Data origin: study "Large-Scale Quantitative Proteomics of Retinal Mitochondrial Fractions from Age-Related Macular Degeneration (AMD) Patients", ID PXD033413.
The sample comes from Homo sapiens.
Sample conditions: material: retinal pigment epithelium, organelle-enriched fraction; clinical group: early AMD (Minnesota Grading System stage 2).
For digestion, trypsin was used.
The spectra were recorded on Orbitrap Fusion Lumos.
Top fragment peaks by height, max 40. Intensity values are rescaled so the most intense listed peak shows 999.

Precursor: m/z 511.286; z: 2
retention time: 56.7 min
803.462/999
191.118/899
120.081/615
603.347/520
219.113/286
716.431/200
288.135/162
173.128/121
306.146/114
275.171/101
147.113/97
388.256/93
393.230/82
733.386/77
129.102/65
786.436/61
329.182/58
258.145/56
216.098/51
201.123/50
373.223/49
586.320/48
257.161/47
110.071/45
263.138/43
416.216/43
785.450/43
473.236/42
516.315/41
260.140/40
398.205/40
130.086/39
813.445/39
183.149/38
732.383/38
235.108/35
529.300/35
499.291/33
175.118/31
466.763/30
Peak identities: y1 +K at 147.113, y2 +Q at 275.171, y3 +L at 388.256, y4 +Q at 516.315, y5 +S at 603.347, y6 +I at 716.431, y7 +S at 803.462, b2 +AF at 219.113, b3 +S at 306.146, y1-H2O at 129.102, y1-NH3 at 130.086, y2-H2O at 257.161, y2-NH3 at 258.145, y4-NH3 at 499.291, y5-NH3 at 586.320, y7-H2O at 785.450, y7-NH3 at 786.436, y7-H2O^2 at 393.230, y8-H2O^2 at 466.763, b3-H2O at 288.135, a2 at 191.118, SI-CO internal at 173.128, SI internal at 201.123, SQ internal at 216.098, FS internal at 235.108, ISQ internal at 329.182, SISQ internal at 416.216, imm F at 120.081
Peptide candidates: {"AFSISQLQK": "confident"}
Matched intensity: 91%
Cleavages seen: 7 of 8
Order taken from the database: A1-F2